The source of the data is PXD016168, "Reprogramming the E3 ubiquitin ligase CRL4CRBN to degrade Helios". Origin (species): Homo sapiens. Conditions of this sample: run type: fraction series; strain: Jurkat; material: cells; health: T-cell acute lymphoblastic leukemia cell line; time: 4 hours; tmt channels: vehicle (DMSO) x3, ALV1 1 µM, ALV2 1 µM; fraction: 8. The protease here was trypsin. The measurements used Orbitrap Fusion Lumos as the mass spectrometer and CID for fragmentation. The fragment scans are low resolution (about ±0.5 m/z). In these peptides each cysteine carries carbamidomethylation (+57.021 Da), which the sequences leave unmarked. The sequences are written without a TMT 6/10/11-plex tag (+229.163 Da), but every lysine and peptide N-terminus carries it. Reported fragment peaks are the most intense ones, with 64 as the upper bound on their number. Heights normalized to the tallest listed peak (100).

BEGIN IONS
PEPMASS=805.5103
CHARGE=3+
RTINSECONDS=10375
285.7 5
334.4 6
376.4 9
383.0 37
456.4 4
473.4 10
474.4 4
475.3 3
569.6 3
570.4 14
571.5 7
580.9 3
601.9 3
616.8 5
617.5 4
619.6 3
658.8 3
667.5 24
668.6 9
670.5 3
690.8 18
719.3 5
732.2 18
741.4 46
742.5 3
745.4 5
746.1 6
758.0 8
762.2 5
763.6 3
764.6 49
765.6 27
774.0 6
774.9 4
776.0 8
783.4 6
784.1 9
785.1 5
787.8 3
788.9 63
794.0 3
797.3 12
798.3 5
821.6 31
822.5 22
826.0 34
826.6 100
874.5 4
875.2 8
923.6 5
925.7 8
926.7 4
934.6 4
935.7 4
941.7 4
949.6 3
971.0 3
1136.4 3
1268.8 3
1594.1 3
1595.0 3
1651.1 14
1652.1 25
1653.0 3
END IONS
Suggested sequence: QKPLPPLFTLGPPPPK - 99%
Modified residues: only the fixed ones | Chemical formula: C109[13C]12H195N22[15N]3O25 | Calculated monoisotopic mass: 2413.5070 Da | Precursor mass error: +0.9 ppm | Backbone bonds with an ion: 9 of 15 | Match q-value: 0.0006 | Protein match: FYN-binding protein 1 (FYB1, O15117) | Protein positions: 344-359 | Species: Homo sapiens | Measured neutral mass: 2413.509 Da
Fragment assignments:
- b10-18(2+) or b10-17(2+), 788.9
- y5, 764.6
- b9(2+), 741.4
- y5(2+), 383.0
- b11(2+), 826.0
- y6, 821.6
- y5 isotope, 765.6
- y4, 667.5
- b8(2+), 690.8
- b9-18(2+), 732.2
- y3, 570.4
- b11, 1651.1
- b10(2+), 797.3
- y2, 473.4
- y1, 376.4
- y4 isotope, 668.6
- b4, 925.7
- y3 isotope, 571.5
- y4(2+), 334.4
- y3(2+), 285.7
- y12(2+), 745.4
- y7, 934.6
- y2 isotope, 474.4
- b4 isotope, 926.7
- y2-17, 456.4
- b12(2+), 874.5
- b10 isotope, 1595.0
- b10, 1594.1